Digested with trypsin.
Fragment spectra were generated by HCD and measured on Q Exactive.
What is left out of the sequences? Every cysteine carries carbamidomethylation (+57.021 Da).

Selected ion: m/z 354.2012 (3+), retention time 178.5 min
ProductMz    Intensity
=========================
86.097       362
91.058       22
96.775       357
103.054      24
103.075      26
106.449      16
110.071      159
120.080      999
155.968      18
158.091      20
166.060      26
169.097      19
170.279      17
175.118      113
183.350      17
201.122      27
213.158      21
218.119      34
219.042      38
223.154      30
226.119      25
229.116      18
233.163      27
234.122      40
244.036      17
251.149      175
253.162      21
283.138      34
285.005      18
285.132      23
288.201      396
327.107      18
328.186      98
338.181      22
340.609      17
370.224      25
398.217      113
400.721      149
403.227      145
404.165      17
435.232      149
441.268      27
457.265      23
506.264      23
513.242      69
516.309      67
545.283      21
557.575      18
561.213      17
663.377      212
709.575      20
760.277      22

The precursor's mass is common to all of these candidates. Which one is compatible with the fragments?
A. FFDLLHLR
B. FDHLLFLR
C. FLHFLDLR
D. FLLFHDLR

C = FLHFLDLR.

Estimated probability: 99%
Ions assigned:
86.097 Imm-L/I
110.071 Imm-H
120.080 Imm-F
158.091 y1-NH3
175.118 y1
201.122 internal LD-CO
223.154 internal LH-CO
229.116 internal LD
233.163 a2
251.149 internal LH
285.132 internal HF
288.201 y2
370.224 a3
398.217 b3
400.721 y6++
403.227 y3
457.265 y7++
513.242 internal HFLD
516.309 y4
545.283 b4
663.377 y5